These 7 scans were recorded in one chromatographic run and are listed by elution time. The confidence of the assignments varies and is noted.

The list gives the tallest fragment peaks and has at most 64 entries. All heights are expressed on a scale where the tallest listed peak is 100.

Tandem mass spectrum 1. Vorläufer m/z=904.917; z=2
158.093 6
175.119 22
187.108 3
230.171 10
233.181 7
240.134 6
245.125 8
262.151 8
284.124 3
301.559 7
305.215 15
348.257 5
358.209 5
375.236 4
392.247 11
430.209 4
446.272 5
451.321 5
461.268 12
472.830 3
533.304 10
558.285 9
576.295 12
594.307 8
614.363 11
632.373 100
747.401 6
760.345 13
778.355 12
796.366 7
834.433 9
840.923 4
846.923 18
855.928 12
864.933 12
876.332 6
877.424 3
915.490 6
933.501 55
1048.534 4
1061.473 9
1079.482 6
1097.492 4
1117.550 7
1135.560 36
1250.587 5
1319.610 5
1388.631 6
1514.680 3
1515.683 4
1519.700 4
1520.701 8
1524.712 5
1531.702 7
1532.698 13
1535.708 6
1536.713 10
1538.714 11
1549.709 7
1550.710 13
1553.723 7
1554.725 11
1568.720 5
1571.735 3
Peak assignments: 175.119 (y1), 262.151 (y2), 375.236 (y3), 446.272 (y4), 533.304 (y5), 632.373 (y6), 747.401 (y7), 834.433 (y8), 933.501 (y9), 1048.534 (y10), 1135.560 (y11), 1250.587 (y12), 392.247 (b1), 876.332 (b5), 158.093 (y1-NH3), 245.125 (y2-NH3), 358.209 (y3-NH3), 614.363 (y6-H2O), 915.490 (y9-H2O), 1117.550 (y11-H2O), 1319.610 (y13-H3PO4), 461.268 (b2-H3PO4), 576.295 (b3-H3PO4), 778.355 (b5-H3PO4), 877.424 (b6-H3PO4), 1079.482 (b8-H3PO4), 855.928 (precursor-H3PO4^2+), 187.108 (VS internal), 305.215 (whole tag)
Putative IDs:
* [+304.2071]-SS[+79.9663]DSDVSDVSAISR (probable)
Elemental formula: C63[13C]7H119N18[15N]2O33P; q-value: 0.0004

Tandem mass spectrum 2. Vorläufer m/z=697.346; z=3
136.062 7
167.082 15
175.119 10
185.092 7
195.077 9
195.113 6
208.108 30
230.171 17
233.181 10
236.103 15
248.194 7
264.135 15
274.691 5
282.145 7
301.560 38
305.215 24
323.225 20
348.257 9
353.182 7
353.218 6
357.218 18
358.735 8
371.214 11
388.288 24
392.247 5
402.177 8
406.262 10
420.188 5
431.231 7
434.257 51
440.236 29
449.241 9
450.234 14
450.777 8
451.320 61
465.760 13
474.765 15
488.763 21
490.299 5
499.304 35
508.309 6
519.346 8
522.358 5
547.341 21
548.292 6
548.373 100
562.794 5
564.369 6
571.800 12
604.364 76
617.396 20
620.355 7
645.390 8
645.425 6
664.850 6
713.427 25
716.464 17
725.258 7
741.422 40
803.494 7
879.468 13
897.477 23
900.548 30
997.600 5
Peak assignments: 451.320 (y1), 548.373 (y2), 274.691 (y2^2+), 548.292 (y7^2+), 434.257 (b1), 547.341 (b2), 604.364 (b3), 741.422 (b4), 371.214 (b4^2+), 617.396 (y3-H3PO4), 716.464 (y4-H3PO4), 358.735 (y4-H3PO4^2+), 803.494 (y5-H3PO4), 900.548 (y6-H3PO4), 450.777 (y6-H3PO4^2+), 997.600 (y7-H3PO4), 499.304 (y7-H3PO4^2+), 897.477 (b6-H3PO4), 449.241 (b6-H3PO4^2+), 406.262 (a1), 519.346 (a2), 713.427 (a4), 167.082 (PS-H2O internal), 185.092 (PS internal), 195.113 (PP internal), 264.135 (PPS-H2O internal), 282.145 (PPS internal), 305.215 (whole tag)
Putative IDs:
* [+304.2071]-EIGHSS[+79.9663]PPSVS[+79.9663]PK[+304.2071] (favoured)
* [+304.2071]-EIGHS[+79.9663]SPPSVS[+79.9663]PK[+304.2071] (outside chance)

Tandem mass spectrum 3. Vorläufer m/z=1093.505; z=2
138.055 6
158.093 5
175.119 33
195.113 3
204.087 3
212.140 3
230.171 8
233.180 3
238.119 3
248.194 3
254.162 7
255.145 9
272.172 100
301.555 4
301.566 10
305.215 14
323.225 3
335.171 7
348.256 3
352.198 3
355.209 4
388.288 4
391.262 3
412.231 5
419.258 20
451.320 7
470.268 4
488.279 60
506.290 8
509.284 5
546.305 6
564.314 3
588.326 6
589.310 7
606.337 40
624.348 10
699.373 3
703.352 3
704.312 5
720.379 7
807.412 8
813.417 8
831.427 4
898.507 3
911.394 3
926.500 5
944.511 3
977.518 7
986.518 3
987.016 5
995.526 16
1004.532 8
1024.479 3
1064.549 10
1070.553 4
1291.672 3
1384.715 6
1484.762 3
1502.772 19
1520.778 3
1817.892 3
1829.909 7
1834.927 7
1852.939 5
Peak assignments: 175.119 (y1), 272.172 (y2), 704.312 (y6), 419.258 (b1), 911.394 (b5), 1024.479 (b6), 158.093 (y1-NH3), 254.162 (y2-H2O), 255.145 (y2-NH3), 355.209 (y3-H3PO4), 412.231 (y4-H3PO4), 509.284 (y5-H3PO4), 606.337 (y6-H3PO4), 720.379 (y7-H3PO4), 807.412 (y8-H3PO4), 977.518 (y10-H3PO4), 1064.549 (y11-H3PO4), 1291.672 (y13-H3PO4), 1502.772 (y15-H3PO4), 488.279 (b2-H3PO4), 699.373 (b4-H3PO4), 813.417 (b5-H3PO4), 926.500 (b6-H3PO4), 1070.553 (b8-H3PO4), 1384.715 (b11-H3PO4), 391.262 (a1), 195.113 (PP internal), 305.215 (whole tag)
Putative IDs:
* [+304.2071]-NS[+79.9663]PNNISGISNPPGT[+79.9663]PR (secure)
Elemental formula: C79[13C]7H143N25[15N]2O35P2

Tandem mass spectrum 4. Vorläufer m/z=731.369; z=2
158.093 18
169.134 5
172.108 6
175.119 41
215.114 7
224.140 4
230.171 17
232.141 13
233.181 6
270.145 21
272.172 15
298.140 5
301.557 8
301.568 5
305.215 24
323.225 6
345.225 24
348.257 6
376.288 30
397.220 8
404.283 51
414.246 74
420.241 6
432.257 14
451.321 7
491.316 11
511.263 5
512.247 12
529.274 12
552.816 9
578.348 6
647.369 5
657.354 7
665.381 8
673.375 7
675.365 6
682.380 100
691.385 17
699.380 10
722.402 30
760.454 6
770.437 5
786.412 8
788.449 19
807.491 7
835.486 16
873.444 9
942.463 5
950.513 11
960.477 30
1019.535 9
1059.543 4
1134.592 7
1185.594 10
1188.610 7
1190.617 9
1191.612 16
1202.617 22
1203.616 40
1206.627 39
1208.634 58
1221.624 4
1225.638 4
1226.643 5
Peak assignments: 175.119 (y1), 232.141 (y2), 345.225 (y3), 404.283 (b1), 491.316 (b2), 578.348 (b3), 665.381 (b4), 722.402 (b5), 835.486 (b6), 950.513 (b7), 158.093 (y1-NH3), 215.114 (y2-NH3), 414.246 (y4-H3PO4), 529.274 (y5-H3PO4), 699.380 (y7-H3PO4), 786.412 (y8-H3PO4), 873.444 (y9-H3PO4), 960.477 (y10-H3PO4), 647.369 (b4-H2O), 1019.535 (b8-H3PO4), 376.288 (a1), 807.491 (a6), 682.380 (precursor-H3PO4^2+), 305.215 (whole tag)
Putative IDs:
* [+304.2071]-VSSSGLDS[+79.9663]LGR (secure)
Elemental formula: C51[13C]7H102N15[15N]2O24P; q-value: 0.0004

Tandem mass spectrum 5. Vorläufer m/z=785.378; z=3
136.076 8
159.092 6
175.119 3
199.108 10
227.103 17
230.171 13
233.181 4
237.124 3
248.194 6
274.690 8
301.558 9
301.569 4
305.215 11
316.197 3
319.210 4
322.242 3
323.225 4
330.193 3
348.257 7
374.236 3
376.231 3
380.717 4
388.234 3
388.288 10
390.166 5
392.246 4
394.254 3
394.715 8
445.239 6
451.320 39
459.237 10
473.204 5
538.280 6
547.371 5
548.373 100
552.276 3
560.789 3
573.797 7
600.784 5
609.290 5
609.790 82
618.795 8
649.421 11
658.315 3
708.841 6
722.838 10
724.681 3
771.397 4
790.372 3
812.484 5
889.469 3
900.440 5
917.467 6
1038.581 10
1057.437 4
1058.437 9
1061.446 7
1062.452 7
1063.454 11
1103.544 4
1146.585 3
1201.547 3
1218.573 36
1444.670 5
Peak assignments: 451.320 (y1), 548.373 (y2), 274.690 (y2^2+), 649.421 (y3), 812.484 (y4), 1038.581 (y6), 330.193 (b3-H3PO4^2+), 394.715 (b4-H3PO4^2+), 917.467 (b5-H3PO4), 459.237 (b5-H3PO4^2+), 1103.544 (b6-H3PO4), 552.276 (b6-H3PO4^2+), 1218.573 (b7-H3PO4), 609.790 (b7-H3PO4^2+), 658.315 (b8-H3PO4^2+), 1444.670 (b9-H3PO4), 722.838 (b9-H3PO4^2+), 199.108 (TP internal), 227.103 (PE internal), 390.166 (PEY internal), 136.076 (imm Y), 159.092 (imm W), 305.215 (whole tag)
Putative IDs:
* [+304.2071]-S[+79.9663]REEEWDPEYTPK[+304.2071] (secure)
Elemental formula: C89[13C]14H155N20[15N]4O36P

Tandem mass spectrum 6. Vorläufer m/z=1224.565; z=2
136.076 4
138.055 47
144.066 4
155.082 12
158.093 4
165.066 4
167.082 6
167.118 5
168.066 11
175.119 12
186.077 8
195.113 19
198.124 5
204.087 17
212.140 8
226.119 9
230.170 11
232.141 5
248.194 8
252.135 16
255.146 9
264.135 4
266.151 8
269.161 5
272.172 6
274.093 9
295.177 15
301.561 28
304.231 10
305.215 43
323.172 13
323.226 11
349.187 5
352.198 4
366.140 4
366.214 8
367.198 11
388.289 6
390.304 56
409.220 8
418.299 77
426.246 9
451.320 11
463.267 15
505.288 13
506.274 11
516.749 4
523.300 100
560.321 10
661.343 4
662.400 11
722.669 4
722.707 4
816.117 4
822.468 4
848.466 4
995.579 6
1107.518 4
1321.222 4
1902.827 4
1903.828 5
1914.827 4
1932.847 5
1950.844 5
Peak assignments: 175.119 (y1), 272.172 (y2), 426.246 (y4), 523.300 (y5), 418.299 (b1), 822.468 (b5), 158.093 (y1-NH3), 255.146 (y2-NH3), 409.220 (y4-NH3), 506.274 (y5-NH3), 1932.847 (y19-H3PO4), 390.304 (a1), 252.135 (PPG internal), 349.187 (PPGP internal), 136.076 (imm Y), 305.215 (whole tag)
Putative IDs:
* [+304.2071]-LPSYGLC[+58.0055]ESGNTSSS[+79.9663]PPGPR (favoured)
* [+304.2071]-LPSYGLC[+58.0055]ES[+79.9663]GNTSSSPPGPR (outside chance)
* [+304.2071]-LPSYGLC[+58.0055]ESGNTS[+79.9663]SSPPGPR (outside chance)
* [+304.2071]-LPSYGLC[+58.0055]ESGNTSS[+79.9663]SPPGPR (outside chance)

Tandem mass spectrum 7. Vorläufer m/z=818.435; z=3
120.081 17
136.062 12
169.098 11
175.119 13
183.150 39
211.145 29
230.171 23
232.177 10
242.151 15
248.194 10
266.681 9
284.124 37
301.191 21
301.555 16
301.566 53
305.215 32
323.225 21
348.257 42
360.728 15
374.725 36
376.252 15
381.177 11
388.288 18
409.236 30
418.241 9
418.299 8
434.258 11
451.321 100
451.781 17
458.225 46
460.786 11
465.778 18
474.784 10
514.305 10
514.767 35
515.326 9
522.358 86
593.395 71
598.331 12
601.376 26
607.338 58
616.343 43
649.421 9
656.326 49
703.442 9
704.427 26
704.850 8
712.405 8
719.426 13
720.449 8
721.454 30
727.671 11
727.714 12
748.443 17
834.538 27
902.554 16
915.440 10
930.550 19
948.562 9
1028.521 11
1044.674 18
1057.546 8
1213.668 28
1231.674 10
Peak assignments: 451.321 (y1), 522.358 (y2), 593.395 (y3), 721.454 (y4), 834.538 (y5), 1044.674 (y7), 376.252 (b1), 266.681 (b2^2+), 703.442 (y4-H2O), 704.427 (y4-NH3), 515.326 (b2-NH3), 601.376 (b3-H3PO4), 301.191 (b3-H3PO4^2+), 748.443 (b4-H3PO4), 374.725 (b4-H3PO4^2+), 915.440 (b5-H3PO4), 458.225 (b5-H3PO4^2+), 1028.521 (b6-H3PO4), 514.767 (b6-H3PO4^2+), 656.326 (b9-H3PO4^2+), 704.850 (b10-H3PO4^2+), 348.257 (a1), 169.098 (PA internal), 183.150 (LP-CO internal), 211.145 (LP internal), 242.151 (LQ internal), 284.124 (PAD internal), 381.177 (PADP internal), 120.081 (imm F), 305.215 (whole tag)
Putative IDs:
* [+304.2071]-ARS[+79.9663]FS[+79.9663]LPADPILQAAK[+304.2071] (secure)
Elemental formula: C92[13C]14H177N23[15N]4O34P2; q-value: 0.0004

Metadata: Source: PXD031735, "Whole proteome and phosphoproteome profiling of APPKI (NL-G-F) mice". The origin of the sample is Mus musculus. Sample details: material: brain. Digestion of the proteins employed trypsin. The measurements used Q Exactive HF as the mass spectrometer and HCD for fragmentation.